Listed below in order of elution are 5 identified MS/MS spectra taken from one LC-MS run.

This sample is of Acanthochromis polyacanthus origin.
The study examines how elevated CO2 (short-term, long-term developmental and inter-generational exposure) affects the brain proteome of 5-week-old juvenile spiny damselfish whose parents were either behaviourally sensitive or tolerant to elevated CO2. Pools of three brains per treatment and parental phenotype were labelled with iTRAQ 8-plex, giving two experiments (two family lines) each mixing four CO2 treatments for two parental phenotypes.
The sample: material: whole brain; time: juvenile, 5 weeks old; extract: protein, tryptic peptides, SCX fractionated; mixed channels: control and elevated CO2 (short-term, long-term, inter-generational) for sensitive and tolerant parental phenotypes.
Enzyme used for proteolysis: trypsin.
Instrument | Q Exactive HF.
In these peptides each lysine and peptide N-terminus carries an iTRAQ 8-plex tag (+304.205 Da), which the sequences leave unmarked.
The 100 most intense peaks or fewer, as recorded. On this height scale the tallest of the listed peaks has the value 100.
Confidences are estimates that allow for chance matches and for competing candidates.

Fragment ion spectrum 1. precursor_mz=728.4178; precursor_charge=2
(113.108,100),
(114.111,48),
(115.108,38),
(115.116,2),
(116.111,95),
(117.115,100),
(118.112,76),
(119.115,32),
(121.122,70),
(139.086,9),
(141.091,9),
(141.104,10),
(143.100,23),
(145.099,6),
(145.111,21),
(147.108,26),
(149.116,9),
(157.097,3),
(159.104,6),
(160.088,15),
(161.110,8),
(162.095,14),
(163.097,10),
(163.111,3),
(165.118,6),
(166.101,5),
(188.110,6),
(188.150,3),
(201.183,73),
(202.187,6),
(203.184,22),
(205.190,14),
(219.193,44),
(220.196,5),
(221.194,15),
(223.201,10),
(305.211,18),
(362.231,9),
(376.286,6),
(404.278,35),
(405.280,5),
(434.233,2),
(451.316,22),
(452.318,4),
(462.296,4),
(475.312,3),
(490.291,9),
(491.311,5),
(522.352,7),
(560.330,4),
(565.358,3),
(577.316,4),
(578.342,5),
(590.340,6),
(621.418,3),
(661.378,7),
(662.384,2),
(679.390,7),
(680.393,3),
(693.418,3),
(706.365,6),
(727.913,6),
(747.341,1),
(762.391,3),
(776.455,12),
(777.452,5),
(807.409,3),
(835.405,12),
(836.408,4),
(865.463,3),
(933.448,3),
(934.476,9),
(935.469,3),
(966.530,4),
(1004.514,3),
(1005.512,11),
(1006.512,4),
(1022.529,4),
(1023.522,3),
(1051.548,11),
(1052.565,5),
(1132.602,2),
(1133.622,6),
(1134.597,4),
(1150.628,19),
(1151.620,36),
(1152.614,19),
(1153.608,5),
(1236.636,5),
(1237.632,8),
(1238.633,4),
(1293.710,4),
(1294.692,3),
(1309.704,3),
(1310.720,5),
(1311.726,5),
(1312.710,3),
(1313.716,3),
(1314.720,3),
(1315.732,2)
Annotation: tag reporter (117.12); tag reporter (113.11); tag reporter (116.11); tag reporter (118.11); tag reporter (121.12); tag reporter (114.11); tag reporter (115.11); tag reporter (119.12); y1 (451.32); intact tag (305.21); b5 (835.41); b7 (1005.51); b2 (490.29); b6 (934.48); b1 (362.23); y2 (522.35); b4 (706.37); b7 M+1 (1006.51); b5 M+1 (836.41); a2 (462.30); b3 (577.32); y6 (966.53); y1 M+1 (452.32); y3 (621.42); a5 (807.41); tag reporter (115.12)
Rank 1: GQSEEVAK
Match confidence: 0.90
Theoretical neutral mass: 1454.8190 Da
Precursor error: +1.4 ppm
Order taken from the database: none

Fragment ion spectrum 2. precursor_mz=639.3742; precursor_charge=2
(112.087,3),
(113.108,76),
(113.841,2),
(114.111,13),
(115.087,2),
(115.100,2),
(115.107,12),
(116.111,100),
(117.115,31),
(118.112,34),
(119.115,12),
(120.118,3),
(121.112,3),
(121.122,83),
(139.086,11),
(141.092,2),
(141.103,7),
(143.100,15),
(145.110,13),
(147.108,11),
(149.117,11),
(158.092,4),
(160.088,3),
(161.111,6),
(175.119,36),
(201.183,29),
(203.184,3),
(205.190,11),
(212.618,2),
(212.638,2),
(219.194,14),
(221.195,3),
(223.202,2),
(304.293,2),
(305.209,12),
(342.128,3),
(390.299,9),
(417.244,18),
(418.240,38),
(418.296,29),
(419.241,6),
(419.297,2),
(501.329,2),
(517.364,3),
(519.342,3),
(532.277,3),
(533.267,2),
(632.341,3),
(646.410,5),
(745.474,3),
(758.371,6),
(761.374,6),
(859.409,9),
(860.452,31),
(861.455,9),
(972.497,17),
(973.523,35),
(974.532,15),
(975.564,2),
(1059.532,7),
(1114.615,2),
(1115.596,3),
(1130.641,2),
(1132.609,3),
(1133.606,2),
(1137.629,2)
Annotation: tag reporter (116.11); tag reporter (121.12); tag reporter (113.11); y4 (418.24); y1 (175.12); tag reporter (118.11); tag reporter (117.12); y8 (860.45); b1 (418.30); tag reporter (114.11); tag reporter (115.11); tag reporter (119.12); y8 M+1 (861.46); a1 (390.30); y7 (761.37); y4 M+1 (419.24); b3 (646.41); y1-NH3 (158.09); tag reporter (121.11); b4 (745.47); tag reporter (120.12); b2 (517.36); y6 (632.34); imm. R-NH3 (112.09); b1 M+1 (419.30); y5 (533.27)
Rank 1: IVEVDSGVR
Match confidence: 0.99
Theoretical neutral mass: 1276.7294 Da
Precursor error: +3.5 ppm
Protein match: Lamin B2 (A0A3Q1FU67)
Order taken from the database: S6-V8

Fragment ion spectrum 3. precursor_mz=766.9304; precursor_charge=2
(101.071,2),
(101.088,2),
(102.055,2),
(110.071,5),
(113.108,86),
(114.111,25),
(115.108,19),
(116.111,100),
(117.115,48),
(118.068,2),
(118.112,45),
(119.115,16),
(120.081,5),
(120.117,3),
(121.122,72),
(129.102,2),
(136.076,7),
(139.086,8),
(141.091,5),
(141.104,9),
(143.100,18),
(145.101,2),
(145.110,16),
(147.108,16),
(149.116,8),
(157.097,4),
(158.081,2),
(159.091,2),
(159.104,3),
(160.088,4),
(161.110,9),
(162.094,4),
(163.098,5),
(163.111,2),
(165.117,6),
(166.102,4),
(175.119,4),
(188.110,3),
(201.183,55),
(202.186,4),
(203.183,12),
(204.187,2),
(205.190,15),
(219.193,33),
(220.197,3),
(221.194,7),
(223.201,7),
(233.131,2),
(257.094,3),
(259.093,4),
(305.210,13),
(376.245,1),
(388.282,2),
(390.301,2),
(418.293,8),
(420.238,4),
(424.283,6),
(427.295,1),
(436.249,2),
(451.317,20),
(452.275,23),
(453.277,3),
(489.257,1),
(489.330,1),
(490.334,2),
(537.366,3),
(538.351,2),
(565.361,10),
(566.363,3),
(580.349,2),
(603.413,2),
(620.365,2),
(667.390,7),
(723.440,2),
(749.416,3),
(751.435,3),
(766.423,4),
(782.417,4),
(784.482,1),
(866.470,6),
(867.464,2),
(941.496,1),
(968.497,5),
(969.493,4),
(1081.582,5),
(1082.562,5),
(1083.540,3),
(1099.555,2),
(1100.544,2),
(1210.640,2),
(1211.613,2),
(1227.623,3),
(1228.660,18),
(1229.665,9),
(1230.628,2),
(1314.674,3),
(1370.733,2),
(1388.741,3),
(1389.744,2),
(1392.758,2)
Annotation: tag reporter (116.11); tag reporter (113.11); tag reporter (121.12); tag reporter (117.12); tag reporter (118.11); tag reporter (114.11); b1 (452.28); y1 (451.32); tag reporter (115.11); tag reporter (119.12); intact tag (305.21); b2 (565.36); y3 (667.39); a1 (424.28); b4 (866.47); y6 (1081.58); y5 (968.50); y5 M+1 (969.49); y4 (782.42); b1 M+1 (453.28); b2 M+1 (566.36); tag reporter (120.12); a2 (537.37); b3 (751.44); imm. E (102.06); a3 (723.44); imm. W (159.09)
Rank 1: FLWDSEK
Match confidence: 0.99
Theoretical neutral mass: 1531.8496 Da
Precursor error: -2.2 ppm
Protein match: Sodium/potassium-transporting ATPase subunit beta (A0A3Q1HZ68)
Order taken from the database: S5-E6

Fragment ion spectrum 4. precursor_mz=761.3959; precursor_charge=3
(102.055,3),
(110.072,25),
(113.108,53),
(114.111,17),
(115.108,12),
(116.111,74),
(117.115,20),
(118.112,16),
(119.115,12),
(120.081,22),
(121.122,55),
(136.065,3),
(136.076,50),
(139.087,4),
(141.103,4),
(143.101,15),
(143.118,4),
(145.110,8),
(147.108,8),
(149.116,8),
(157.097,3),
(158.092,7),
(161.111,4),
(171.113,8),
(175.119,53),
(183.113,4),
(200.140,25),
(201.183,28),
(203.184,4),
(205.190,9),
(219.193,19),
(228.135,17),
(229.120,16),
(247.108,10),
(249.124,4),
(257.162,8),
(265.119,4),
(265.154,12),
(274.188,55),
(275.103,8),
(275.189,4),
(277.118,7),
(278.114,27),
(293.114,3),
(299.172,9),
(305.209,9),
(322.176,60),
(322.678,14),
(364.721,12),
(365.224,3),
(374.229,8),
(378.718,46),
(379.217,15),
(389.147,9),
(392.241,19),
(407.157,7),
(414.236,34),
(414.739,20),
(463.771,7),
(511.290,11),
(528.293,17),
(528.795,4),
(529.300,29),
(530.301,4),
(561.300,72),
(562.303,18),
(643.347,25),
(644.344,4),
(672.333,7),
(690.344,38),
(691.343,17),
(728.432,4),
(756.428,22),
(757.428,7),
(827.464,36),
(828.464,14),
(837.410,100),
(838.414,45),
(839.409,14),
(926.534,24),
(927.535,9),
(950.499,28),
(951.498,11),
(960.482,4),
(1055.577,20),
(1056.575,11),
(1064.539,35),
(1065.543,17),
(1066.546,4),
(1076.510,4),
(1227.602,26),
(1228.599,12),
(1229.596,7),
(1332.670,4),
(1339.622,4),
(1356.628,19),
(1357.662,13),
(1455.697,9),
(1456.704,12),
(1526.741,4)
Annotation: y7 (837.41); tag reporter (116.11); y5 (561.30); b3++ (322.18); tag reporter (121.12); y2 (274.19); tag reporter (113.11); y1 (175.12); imm. Y (136.08); b4++ (378.72); y7 M+1 (838.41); y6 (690.34); b5 (827.46); y9 (1064.54); b5++ (414.24); b2 (529.30); y8 (950.50); internal YN (278.11); y10 (1227.60); b3 (643.35); internal NL-CO (200.14); imm. H (110.07); b6 (926.53); b4 (756.43); b7 (1055.58); b5++ M+1 (414.74); tag reporter (117.12); y11 (1356.63); b1 (392.24); y5 M+1 (562.30); y6 M+1 (691.34); tag reporter (114.11); b7++ (528.29); internal NL (228.14); y9 M+1 (1065.54); tag reporter (118.11); internal VE (229.12); b4++ M+1 (379.22); b5 M+1 (828.46); b3++ M+1 (322.68); tag reporter (119.12); tag reporter (115.11); b2++ (265.15); y10 M+1 (1228.60); y12 M+1 (1456.70); y8 M+1 (951.50); b2-H2O (511.29); b7 M+1 (1056.58); y12 (1455.70); internal EYN-H2O (389.15); b6 M+1 (927.54); internal NLA (299.17); internal EY-H2O (275.10); internal AV (171.11); y2-NH3 (257.16); b6++ (463.77); b4 M+1 (757.43); internal FE (277.12); y1-NH3 (158.09); internal EYN (407.16); y10 M+2 (1229.60); y6-H2O (672.33); internal AV-CO (143.12); a4 (728.43); y2 M+1 (275.19); b9 (1332.67); internal FE-CO (249.12); b2 M+1 (530.30); b7++ M+1 (528.80); internal EY-CO (265.12); b3 M+1 (644.34); y11-NH3 (1339.62); y9 M+2 (1066.55); y13 (1526.74); imm. E (102.06); internal EY (293.11)
Rank 1: SHNLAVEYNIFEGTEVR
Match confidence: 0.99
Theoretical neutral mass: 2281.1646 Da
Precursor error: +0.6 ppm
Protein match: Dihydropyrimidinase-related protein 2 (A0A3Q1EW07)
Order taken from the database: G13-E15

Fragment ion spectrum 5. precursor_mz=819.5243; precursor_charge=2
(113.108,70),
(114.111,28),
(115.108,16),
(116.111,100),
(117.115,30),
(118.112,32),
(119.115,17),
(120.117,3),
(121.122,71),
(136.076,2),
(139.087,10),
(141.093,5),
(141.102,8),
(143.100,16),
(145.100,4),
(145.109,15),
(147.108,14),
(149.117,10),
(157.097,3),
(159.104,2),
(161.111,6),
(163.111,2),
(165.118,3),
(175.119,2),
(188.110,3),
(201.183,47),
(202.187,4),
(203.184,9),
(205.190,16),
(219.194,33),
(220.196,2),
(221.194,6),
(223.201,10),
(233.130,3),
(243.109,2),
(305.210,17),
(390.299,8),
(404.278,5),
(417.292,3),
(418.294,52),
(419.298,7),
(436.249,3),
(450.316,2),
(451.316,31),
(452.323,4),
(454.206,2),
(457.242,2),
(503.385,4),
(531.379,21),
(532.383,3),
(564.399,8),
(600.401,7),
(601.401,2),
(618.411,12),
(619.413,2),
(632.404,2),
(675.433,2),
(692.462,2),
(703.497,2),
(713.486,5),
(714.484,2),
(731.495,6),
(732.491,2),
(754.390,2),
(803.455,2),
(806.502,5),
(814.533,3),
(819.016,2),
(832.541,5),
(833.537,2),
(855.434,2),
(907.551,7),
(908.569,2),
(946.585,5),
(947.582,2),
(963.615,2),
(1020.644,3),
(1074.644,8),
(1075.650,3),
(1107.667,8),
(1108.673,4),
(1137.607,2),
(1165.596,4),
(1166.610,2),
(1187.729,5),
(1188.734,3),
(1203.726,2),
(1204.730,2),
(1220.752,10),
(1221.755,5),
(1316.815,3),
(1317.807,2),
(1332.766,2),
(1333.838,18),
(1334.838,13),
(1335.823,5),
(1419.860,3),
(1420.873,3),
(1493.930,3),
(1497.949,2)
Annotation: tag reporter (116.11); tag reporter (121.12); tag reporter (113.11); b1 (418.29); tag reporter (118.11); y1 (451.32); tag reporter (117.12); tag reporter (114.11); b2 (531.38); tag reporter (119.12); intact tag (305.21); tag reporter (115.11); b3 (618.41); y8 (1220.75); a1 (390.30); y7 (1107.67); b7 (1074.64); y2 (564.40); b1 M+1 (419.30); y5 (907.55); b3-H2O (600.40); b4 (731.50); y8 M+1 (1221.76); b5 (832.54); b4-H2O (713.49); y4 (806.50); b8 (1187.73); b6 (946.59); a2 (503.39); y7 M+1 (1108.67); y1 M+1 (452.32); b7 M+1 (1075.65); b8 M+1 (1188.73); y6 (1020.64); tag reporter (120.12); b2 M+1 (532.38); b5-H2O (814.53); b3 M+1 (619.41); y3 (692.46); b6 M+1 (947.58); b5 M+1 (833.54); y3-NH3 (675.43); internal LTNQ (457.24); b4-H2O M+1 (714.48); a4 (703.50); b3-H2O M+1 (601.40); y8-NH3 (1203.73); y8-NH3 M+1 (1204.73)
Rank 1: LLSLTNQLK
Match confidence: 0.99
Theoretical neutral mass: 1637.0337 Da
Precursor error: +0.2 ppm
Order taken from the database: none